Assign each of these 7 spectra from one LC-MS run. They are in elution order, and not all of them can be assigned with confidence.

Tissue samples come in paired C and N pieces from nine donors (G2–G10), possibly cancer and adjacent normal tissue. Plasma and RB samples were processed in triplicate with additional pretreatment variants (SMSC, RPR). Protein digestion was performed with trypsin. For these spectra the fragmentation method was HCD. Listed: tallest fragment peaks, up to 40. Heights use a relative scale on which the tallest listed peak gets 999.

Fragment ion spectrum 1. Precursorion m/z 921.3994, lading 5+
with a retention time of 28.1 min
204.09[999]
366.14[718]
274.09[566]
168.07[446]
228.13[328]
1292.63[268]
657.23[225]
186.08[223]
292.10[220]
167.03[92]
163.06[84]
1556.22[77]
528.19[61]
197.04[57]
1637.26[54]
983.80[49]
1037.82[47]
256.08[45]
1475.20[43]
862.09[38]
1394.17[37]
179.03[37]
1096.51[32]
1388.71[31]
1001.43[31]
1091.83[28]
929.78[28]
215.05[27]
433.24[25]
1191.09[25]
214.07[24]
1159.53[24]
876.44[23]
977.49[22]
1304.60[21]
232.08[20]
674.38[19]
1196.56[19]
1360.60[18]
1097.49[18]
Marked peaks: [(433.24, "y4"), (674.38, "y6"), (876.44, "y8"), (977.49, "y9"), (1388.71, "y14"), (168.07, "oxonium HexNAc-2H2O"), (186.08, "oxonium HexNAc-H2O"), (204.09, "oxonium HexNAc"), (274.09, "oxonium NeuAc-H2O"), (292.10, "oxonium NeuAc"), (366.14, "oxonium HexHexNAc"), (528.19, "oxonium Hex2HexNAc"), (657.23, "oxonium HexHexNAcNeuAc"), (862.09, "Y1³⁺"), (929.78, "Y2³⁺"), (983.80, "Y3³⁺"), (1037.82, "Y4³⁺"), (1091.83, "Y5³⁺"), (1191.09, "Y0²⁺"), (1292.63, "Y1²⁺"), (1394.17, "Y2²⁺"), (1475.20, "Y3²⁺"), (1556.22, "Y4²⁺"), (1637.26, "Y5²⁺"), (228.13, "int QV")]
Match: NNATVHEQVGGPSLTSDLQAQSK with an N-glycan of about 2222 Da, composition not settled
Match confidence: very likely

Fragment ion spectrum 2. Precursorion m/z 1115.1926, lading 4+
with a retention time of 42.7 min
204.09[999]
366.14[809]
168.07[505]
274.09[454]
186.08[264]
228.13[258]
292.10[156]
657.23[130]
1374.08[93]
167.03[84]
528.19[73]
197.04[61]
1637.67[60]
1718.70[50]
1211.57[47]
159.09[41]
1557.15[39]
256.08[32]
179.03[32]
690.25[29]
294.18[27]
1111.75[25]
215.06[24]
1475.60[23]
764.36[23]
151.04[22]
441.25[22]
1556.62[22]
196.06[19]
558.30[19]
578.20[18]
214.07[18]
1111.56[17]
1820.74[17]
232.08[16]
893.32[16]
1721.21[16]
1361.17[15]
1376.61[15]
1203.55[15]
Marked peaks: no ion series assigned
Match: unknown

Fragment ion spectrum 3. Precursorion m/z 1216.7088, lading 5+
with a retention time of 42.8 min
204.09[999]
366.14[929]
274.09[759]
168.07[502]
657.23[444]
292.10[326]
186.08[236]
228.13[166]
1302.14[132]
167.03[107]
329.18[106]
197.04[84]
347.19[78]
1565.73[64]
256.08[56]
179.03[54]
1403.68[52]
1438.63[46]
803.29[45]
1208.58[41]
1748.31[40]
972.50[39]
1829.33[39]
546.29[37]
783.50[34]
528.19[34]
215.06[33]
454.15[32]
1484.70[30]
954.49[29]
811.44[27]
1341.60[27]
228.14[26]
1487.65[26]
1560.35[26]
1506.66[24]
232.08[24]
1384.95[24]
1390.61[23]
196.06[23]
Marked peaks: no ion series assigned
Match: no confident match

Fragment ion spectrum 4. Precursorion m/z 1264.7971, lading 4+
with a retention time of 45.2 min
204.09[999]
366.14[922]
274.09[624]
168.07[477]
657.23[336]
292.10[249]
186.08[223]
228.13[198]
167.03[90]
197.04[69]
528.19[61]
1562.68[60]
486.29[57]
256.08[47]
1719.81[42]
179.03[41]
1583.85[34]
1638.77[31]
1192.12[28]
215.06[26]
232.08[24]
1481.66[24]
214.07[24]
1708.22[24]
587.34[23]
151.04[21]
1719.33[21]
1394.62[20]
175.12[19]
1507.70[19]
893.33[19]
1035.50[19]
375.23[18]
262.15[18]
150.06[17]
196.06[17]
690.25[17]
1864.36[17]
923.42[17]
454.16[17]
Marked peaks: no ion series assigned
Match: unidentified

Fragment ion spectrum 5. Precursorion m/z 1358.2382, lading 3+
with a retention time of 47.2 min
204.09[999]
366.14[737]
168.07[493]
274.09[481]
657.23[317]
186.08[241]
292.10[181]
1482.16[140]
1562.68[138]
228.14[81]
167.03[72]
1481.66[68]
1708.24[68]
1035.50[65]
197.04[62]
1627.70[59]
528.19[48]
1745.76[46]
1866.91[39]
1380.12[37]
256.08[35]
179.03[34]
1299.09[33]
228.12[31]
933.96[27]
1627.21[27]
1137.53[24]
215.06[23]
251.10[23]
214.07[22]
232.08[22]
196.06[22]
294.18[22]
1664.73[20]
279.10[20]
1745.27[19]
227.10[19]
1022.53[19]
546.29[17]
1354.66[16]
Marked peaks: no ion series assigned
Match: no peptide assigned

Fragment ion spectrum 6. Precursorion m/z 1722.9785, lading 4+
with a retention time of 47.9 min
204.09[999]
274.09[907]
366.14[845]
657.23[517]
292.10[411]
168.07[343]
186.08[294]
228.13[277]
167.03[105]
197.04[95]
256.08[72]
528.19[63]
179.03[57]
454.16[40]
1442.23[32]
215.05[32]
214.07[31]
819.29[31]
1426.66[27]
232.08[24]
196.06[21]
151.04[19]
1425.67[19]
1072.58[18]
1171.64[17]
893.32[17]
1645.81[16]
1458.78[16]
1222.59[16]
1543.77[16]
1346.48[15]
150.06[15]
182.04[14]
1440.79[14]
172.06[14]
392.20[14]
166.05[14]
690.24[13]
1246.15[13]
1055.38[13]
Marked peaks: no ion series assigned
Match: unidentified

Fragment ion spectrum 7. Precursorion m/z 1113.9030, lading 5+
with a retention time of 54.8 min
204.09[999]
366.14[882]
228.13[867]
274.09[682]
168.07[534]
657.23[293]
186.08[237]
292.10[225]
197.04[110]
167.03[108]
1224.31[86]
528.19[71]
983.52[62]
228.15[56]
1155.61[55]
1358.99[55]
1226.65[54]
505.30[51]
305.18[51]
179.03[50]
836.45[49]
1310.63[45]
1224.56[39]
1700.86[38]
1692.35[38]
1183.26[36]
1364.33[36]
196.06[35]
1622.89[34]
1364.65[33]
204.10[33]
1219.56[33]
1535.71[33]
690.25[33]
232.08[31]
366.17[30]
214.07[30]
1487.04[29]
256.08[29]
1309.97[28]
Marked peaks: [(305.18, "y3"), (505.30, "y5"), (836.45, "y8"), (983.52, "y9"), (1155.61, "y11"), (1226.65, "y12"), (1622.89, "y16"), (168.07, "oxonium HexNAc-2H2O"), (186.08, "oxonium HexNAc-H2O"), (204.09, "oxonium HexNAc"), (274.09, "oxonium NeuAc-H2O"), (292.10, "oxonium NeuAc"), (366.14, "oxonium HexHexNAc"), (528.19, "oxonium Hex2HexNAc"), (657.23, "oxonium HexHexNAcNeuAc"), (1309.97, "Y4³⁺"), (1700.86, "Y1²⁺"), (228.13, "int NI")]
Match: QLAHQSN[+2366.8253]STNIFFSPVSIATAFAM[+15.9949]LSLGTK with an M+1 precursor
Match confidence: very likely
Mods: an N-glycan of composition HexNAc4Hex6NeuAc2 on N7 and oxidation on M24
Chemical formula: C233H371N43O110S